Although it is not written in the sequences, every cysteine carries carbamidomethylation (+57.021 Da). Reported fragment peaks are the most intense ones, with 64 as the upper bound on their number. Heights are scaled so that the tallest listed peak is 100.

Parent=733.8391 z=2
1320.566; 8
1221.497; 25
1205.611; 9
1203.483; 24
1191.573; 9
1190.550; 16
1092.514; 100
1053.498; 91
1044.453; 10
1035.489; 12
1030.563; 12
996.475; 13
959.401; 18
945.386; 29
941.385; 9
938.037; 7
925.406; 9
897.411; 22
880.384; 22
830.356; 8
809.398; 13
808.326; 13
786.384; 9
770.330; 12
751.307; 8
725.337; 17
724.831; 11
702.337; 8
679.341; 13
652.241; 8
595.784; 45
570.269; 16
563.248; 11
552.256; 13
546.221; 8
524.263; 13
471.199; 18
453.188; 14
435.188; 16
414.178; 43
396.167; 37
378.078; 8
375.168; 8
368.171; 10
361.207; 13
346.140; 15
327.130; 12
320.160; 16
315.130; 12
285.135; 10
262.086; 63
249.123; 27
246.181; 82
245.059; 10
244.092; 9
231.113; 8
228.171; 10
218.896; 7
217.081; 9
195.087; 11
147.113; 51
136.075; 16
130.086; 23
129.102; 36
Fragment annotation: 1053.50 -> y9, 246.18 -> y2, 147.11 -> y1, 595.78 -> y10(2+), 414.18 -> b3, 396.17 -> b3-H2O, 129.10 -> y1-H2O, 249.12 -> a2, 1221.50 -> b10, 1203.48 -> b10-H2O, 130.09 -> y1-NH3, 880.38 -> y7-NH3, 897.41 -> y7, 959.40 -> b8, 471.20 -> b4, 725.34 -> precursor-H2O(2+) M+1, 1190.55 -> y10, 570.27 -> b5, 453.19 -> b4-H2O, 996.48 -> y8, 552.26 -> b5-H2O, 679.34 -> y6, 361.21 -> y3, 1035.49 -> y9-H2O, 770.33 -> b6-H2O, 195.09 -> HG internal, 724.83 -> precursor-H2O(2+), 285.14 -> FH internal, 228.17 -> y2-H2O, 941.39 -> b8-H2O, 375.17 -> GVW[Dioxidation] internal, 1320.57 -> b11
Putative IDs:
- EFHGVW[Dioxidation]GNFDVK (confidence 0.90)
Modified residues: dioxidation on W6
Precursor mass error: +0.7 ppm
Matched intensity: 61%
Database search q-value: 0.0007
From protein: Peptidase family M1, membrane alanine aminopeptidase (Fjoh_1191, A5FKP8)
Location: 222-233

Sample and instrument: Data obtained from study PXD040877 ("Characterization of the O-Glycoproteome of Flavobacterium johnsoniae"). This one is from Flavobacterium johnsoniae UW101. Sample conditions: strain: UW101; extract: SDS-PAGE gel bands, trypsin digest. Peptides were produced with trypsin as the protease. MS used: Orbitrap Fusion Lumos.